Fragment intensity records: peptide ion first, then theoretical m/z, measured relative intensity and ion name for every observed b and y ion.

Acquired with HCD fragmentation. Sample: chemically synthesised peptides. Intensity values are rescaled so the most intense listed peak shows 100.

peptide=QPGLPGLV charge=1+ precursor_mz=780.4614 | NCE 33
226.119 ... 9 (b2)
231.170 ... 12 (y2)
283.140 ... 8 (b3)
288.192 ... 5 (y3)
385.245 ... 100 (y4)
396.224 ... 15 (b4)
498.329 ... 4 (y5)
550.298 ... 1 (b6)
555.350 ... 1 (y6)
652.403 ... 4 (y7)
663.382 ... 7 (b7)

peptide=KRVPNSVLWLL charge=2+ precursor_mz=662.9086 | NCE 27
132.102 ... 2 (y1)
245.186 ... 19 (y2)
285.203 ... 2 (b2)
384.272 ... 3 (b3)
391.238 ... 3 (b7 2+)
431.265 ... 9 (y3)
447.780 ... 19 (b8 2+)
540.819 ... 83 (b9 2+)
544.349 ... 2 (y4)
595.367 ... 3 (b5)
597.361 ... 100 (b10 2+)
682.399 ... 2 (b6)
781.468 ... 16 (b7)
894.552 ... 44 (b8)
941.545 ... 1 (y8)
1040.614 ... 1 (y9)
1080.631 ... 31 (b9)
1193.715 ... 2 (b10)
1196.715 ... 1 (y10)

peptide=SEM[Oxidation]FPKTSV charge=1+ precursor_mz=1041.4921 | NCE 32
217.082 ... 3 (b2)
306.166 ... 4 (y3)
364.117 ... 22 (b3)
434.261 ... 7 (y4)
511.186 ... 6 (b4)
531.314 ... 100 (y5)
608.238 ... 2 (b5)
678.382 ... 14 (y6)
736.333 ... 3 (b6)
825.417 ... 6 (y7)
837.381 ... 11 (b7)
924.413 ... 5 (b8)

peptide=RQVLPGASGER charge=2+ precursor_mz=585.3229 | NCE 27
175.119 ... 100 (y1)
285.167 ... 14 (b2)
384.235 ... 12 (b3)
448.215 ... 5 (y4)
497.319 ... 69 (b4)
594.372 ... 5 (b5)
651.394 ... 8 (b6)
673.326 ... 35 (y7)
722.431 ... 27 (b7)
786.410 ... 18 (y8)
809.463 ... 17 (b8)
866.484 ... 14 (b9)
885.479 ... 22 (y9)
995.527 ... 88 (b10)
1013.537 ... 82 (y10)

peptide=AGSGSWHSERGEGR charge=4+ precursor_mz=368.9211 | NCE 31
129.066 ... 10 (b2)
175.119 ... 10 (y1)
216.098 ... 1 (b3)
232.140 ... 19 (y2)
287.656 ... 6 (y5 2+)
309.818 ... 16 (y8 3+)
342.148 ... 1 (b7 2+)
352.178 ... 6 (y6 2+)
361.183 ... 8 (y3)
371.844 ... 8 (y9 3+)
395.694 ... 58 (y7 2+)
400.855 ... 10 (y10 3+)
418.204 ... 7 (y4)
419.862 ... 16 (y11 3+)
448.873 ... 17 (y12 3+)
464.223 ... 100 (y8 2+)
467.880 ... 3 (y13 3+)
557.263 ... 45 (y9 2+)
574.306 ... 2 (y5)
600.779 ... 34 (y10 2+)
629.290 ... 56 (y11 2+)
672.806 ... 2 (y12 2+)
790.380 ... 1 (y7)

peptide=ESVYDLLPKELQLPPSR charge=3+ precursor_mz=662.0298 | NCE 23
217.082 ... 8 (b2)
228.632 ... 23 (y4 2+)
285.174 ... 4 (y5 2+)
316.150 ... 10 (b3)
349.203 ... 3 (y6 2+)
359.204 ... 4 (y3)
456.257 ... 87 (y4)
479.214 ... 3 (b4)
534.314 ... 3 (y9 2+)
569.341 ... 23 (y5)
582.840 ... 100 (y10 2+)
587.803 ... 3 (b10 2+)
594.241 ... 4 (b5)
639.382 ... 58 (y11 2+)
644.345 ... 6 (b11 2+)
695.924 ... 42 (y12 2+)
697.399 ... 14 (y6)
707.325 ... 6 (b6)
708.374 ... 8 (b12 2+)
753.438 ... 61 (y13 2+)
764.917 ... 6 (b13 2+)
820.409 ... 7 (b7)
834.970 ... 75 (y14 2+)
884.504 ... 20 (y15 2+)
928.020 ... 4 (y16 2+)
939.526 ... 1 (y8)
1164.674 ... 1 (y10)

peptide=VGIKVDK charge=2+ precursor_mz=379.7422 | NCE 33
147.113 ... 28 (y1)
157.097 ... 11 (b2)
245.155 ... 3 (y4 2+)
262.140 ... 34 (y2)
301.697 ... 8 (y5 2+)
330.208 ... 31 (y6 2+)
361.208 ... 52 (y3)
398.276 ... 50 (b4)
489.303 ... 54 (y4)
497.345 ... 5 (b5)
602.387 ... 16 (y5)
612.372 ... 6 (b6)
659.409 ... 100 (y6)